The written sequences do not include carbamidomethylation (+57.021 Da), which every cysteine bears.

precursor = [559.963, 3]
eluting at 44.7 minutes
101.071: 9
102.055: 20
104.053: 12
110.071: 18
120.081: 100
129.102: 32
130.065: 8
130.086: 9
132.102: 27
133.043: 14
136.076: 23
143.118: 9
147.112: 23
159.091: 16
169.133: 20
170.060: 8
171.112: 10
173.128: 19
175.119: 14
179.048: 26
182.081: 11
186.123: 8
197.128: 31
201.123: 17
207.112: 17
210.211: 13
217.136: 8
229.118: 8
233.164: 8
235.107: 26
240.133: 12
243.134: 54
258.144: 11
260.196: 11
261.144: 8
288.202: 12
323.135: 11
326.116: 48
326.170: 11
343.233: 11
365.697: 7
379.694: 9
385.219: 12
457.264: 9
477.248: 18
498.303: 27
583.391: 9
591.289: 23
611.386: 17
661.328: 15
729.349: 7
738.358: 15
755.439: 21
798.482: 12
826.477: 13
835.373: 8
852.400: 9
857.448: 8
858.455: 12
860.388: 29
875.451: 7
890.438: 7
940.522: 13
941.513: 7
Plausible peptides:
1. LRDIISGANFNGCLK	very strong, 99%
Modified residues: only the fixed ones
Chemical formula: C72H120N22O22S
Share of listed intensity explained: 38%
Bonds covered: 10 of 14
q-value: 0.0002
Source protein: EGF and laminin G domain-containing protein-like (LOC116295432, A0A6P8HRT5)
Precursor neutral mass: 1676.867 Da
Ions assigned:
| m/z | ion |
|---|---|
| 120.081 | immonium F |
| 129.102 | y(1)-H2O |
| 130.086 | y(1)-NH3 |
| 133.043 | immonium C(cam) |
| 147.112 | y(1) |
| 240.133 | int ISG-H2O |
| 258.144 | int ISG |
| 260.196 | y(2) |
| 385.219 | b(3) |
| 477.248 | y(4) |
| 498.303 | b(4) |
| 583.391 | a(5) |
| 591.289 | y(5) |
| 611.386 | b(5) |
| 738.358 | y(6) |
| 755.439 | b(7) |
| 798.482 | a(8) |
| 826.477 | b(8) |
| 835.373 | y(7)-NH3 |
| 852.400 | y(7) |
| 940.522 | b(9) |

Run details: This one is from Actinia fragacea. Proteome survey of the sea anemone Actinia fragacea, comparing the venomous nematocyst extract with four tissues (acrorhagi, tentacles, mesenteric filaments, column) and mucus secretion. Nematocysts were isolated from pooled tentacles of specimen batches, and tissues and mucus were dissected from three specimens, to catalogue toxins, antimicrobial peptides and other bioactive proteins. Sample conditions: extract: SDT buffer protein extract, trypsin digest. enzyme=trypsin. The experiment used Q Exactive HF as its mass spectrometer.